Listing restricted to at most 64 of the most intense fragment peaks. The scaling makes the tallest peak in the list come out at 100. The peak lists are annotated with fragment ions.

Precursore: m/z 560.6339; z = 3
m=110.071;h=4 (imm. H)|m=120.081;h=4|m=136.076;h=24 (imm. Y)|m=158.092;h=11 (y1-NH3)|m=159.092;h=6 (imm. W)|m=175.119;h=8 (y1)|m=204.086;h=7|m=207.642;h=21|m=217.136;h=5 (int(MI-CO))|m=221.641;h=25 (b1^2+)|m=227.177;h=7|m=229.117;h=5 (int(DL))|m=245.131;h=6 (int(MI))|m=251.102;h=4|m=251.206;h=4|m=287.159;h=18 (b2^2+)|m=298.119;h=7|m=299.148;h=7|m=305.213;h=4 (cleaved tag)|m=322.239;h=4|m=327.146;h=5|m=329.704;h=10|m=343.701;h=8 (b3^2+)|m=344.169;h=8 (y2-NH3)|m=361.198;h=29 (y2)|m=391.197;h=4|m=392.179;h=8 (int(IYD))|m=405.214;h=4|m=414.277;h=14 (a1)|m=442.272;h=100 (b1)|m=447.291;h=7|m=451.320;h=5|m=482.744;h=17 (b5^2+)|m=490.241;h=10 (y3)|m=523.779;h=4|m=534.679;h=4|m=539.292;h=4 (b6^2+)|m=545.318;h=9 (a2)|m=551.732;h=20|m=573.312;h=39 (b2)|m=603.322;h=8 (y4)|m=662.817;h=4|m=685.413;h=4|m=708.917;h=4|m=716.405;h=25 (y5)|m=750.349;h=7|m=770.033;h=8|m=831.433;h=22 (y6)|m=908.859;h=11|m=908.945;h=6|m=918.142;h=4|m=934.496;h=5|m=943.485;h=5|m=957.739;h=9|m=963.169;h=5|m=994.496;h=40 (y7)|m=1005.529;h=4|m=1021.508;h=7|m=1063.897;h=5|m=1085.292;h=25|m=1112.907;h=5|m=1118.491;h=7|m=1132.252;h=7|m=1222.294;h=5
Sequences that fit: {"[TMTpro]-HMIYDLIEWR": "99%"}
PTMs: a TMTpro tag on the N-terminus; Chemical formula: C72[13C]7H119N17[15N]2O19S; Calculated monoisotopic mass: 1678.8826 Da; Error: -1.6 ppm; Explained intensity: 63%; Backbone bonds with an ion: 9 of 9; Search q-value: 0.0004; Protein's organism: Homo sapiens

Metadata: Material from Homo sapiens was analysed. Enzymatic digestion was performed using trypsin. How were the spectra acquired? On Orbitrap Astral, using HCD.